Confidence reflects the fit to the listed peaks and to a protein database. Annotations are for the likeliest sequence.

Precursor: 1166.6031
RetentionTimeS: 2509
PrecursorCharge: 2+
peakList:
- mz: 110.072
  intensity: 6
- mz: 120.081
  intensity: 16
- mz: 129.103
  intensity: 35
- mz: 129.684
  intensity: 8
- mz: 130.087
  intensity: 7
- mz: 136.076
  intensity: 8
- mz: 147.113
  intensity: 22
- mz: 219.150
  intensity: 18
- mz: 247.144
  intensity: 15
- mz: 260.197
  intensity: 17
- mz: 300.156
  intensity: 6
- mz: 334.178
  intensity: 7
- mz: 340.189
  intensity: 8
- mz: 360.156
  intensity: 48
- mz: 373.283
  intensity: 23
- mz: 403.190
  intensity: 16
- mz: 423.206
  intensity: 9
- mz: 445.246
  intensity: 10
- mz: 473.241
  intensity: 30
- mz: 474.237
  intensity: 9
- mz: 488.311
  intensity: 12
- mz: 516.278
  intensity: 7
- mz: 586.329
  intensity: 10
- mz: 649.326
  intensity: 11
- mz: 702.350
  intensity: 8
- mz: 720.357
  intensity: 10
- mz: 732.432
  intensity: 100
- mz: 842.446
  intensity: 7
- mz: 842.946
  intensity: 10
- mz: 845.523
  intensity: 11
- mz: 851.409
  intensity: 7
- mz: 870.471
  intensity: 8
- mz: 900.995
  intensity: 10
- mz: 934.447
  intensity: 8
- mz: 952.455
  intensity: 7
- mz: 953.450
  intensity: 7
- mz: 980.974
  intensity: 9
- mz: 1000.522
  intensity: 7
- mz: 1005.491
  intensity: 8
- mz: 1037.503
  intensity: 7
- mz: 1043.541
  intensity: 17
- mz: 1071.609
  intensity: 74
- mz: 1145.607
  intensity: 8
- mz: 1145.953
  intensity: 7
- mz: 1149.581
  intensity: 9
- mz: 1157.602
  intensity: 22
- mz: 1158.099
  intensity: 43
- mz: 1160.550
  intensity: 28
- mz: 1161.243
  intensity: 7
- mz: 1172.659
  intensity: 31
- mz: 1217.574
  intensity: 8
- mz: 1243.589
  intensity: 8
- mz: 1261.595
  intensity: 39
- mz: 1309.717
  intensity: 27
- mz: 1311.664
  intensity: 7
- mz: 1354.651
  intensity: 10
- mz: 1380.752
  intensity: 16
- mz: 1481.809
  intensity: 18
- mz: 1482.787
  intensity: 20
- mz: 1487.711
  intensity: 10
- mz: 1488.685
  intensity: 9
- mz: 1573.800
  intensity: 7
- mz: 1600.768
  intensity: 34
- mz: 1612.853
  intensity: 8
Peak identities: 110.07 = immonium H, 120.08 = immonium F, 129.10 = y1-H2O, 130.09 = y1-NH3, 147.11 = y1, 219.15 = a2, 247.14 = b2, 260.20 = y2, 300.16 = internal-LDA, 334.18 = b3, 340.19 = internal-PEI, 360.16 = internal-PFD, 373.28 = y3, 403.19 = b4-H2O, 473.24 = internal-IPFD, 488.31 = y4, 516.28 = b5-H2O, 586.33 = internal-PFDLI, 649.33 = b6, 702.35 = b7-H2O, 720.36 = b7, 732.43 = y6, 842.45 = y15++, 842.95 = y15++ 13C, 845.52 = y7, 851.41 = b8, 934.45 = b9-H2O, 952.46 = b9, 953.45 = b9 13C, 1005.49 = b10-H2O, 1043.54 = y19++, 1071.61 = y9, 1157.60 = p-H2O++, 1158.10 = p-NH3++, 1160.55 = b11, 1172.66 = y10, 1243.59 = b12-H2O, 1261.60 = b12, 1309.72 = y11, 1380.75 = y12, 1481.81 = y13, 1487.71 = b14, 1600.77 = b15, 1612.85 = y14
Best hit: FVSSLDAMTAHTPEIPFDLIK
Estimated confidence: near certain
Close rivals: n/a
Chemical formula: C107H166N24O32S | Calculated monoisotopic mass: 2331.1821 Da | Backbone bonds with an ion: 15 of 20 | Protein match: GMP synthase [glutamine-hydrolyzing] subunit B (guaAB, Q6LYU3) | Organism: Methanococcus maripaludis | Measured neutral mass: 2331.192 Da | Stretches of unproven order: F1-V2, S4-D6, P13-E14, P16-F17

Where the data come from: The study's record names Nitratidesulfovibrio vulgaris str. Hildenborough and Methanococcus maripaludis S2. The digestion used trypsin. Fragmentation was carried out by HCD, with Orbitrap Exploris 480 as the instrument.